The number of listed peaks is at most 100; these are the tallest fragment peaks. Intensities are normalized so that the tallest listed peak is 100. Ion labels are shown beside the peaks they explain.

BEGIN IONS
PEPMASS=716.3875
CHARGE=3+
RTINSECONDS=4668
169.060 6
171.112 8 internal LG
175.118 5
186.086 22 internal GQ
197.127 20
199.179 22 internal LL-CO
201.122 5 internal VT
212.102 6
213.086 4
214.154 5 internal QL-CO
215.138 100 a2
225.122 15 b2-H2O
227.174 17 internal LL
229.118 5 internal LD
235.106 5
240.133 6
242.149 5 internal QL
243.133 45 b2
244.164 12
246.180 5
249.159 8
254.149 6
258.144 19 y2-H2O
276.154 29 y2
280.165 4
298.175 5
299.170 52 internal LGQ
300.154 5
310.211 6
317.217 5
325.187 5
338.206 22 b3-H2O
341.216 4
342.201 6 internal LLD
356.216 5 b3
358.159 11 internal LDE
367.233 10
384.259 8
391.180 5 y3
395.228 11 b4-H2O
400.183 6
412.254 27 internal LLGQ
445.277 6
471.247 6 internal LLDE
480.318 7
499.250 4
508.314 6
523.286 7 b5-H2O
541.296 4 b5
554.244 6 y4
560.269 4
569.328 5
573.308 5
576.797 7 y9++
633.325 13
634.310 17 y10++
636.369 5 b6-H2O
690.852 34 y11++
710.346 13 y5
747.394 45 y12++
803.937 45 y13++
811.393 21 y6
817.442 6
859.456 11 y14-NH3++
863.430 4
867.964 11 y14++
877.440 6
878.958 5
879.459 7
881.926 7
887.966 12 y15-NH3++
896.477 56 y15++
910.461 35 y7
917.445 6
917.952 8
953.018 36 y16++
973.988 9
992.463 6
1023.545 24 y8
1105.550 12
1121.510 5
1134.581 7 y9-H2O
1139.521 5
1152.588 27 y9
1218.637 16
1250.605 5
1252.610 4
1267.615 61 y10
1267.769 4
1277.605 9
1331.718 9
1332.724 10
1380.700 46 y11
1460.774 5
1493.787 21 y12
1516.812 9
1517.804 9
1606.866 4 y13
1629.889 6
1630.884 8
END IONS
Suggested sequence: ELLGQLLLDEIVTRYDEK (prob. 99%)
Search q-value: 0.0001
Observed mass: 2146.141 Da
Residues the ladder does not order: E1-L2, E17-K18

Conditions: Cleaved with trypsin. Instrument: Orbitrap Fusion Lumos (fragmentation by HCD).